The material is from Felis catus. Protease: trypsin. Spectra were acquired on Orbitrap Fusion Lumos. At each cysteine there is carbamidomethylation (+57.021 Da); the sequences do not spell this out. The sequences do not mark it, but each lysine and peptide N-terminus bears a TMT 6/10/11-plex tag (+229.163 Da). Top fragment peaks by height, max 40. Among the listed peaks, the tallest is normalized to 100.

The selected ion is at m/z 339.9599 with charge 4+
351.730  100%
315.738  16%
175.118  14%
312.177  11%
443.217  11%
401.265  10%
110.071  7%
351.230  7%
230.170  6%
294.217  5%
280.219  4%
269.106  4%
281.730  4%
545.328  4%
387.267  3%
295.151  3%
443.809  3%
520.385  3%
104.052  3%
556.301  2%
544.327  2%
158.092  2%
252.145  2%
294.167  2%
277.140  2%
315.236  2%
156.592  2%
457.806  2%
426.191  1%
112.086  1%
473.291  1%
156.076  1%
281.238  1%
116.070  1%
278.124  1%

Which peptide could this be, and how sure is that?
KDVLMHR
Est. probability: 99%
Other candidates: n/a

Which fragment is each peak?
351.730  b2^2
175.118  y1
312.177  y2
443.217  y3
401.265  b3^2
110.071  H immonium
230.170  whole tag
294.217  b1^2
269.106  internal MH
295.151  y2-NH3
104.052  M immonium
556.301  y4
158.092  y1-NH3
294.167  y2-H2O
156.592  y2^2
457.806  b4^2
426.191  y3-NH3
112.086  R-NH3 immonium

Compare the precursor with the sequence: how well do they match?
Using the theoretical m/z of 339.9601, one obtains an error of -0.6 ppm.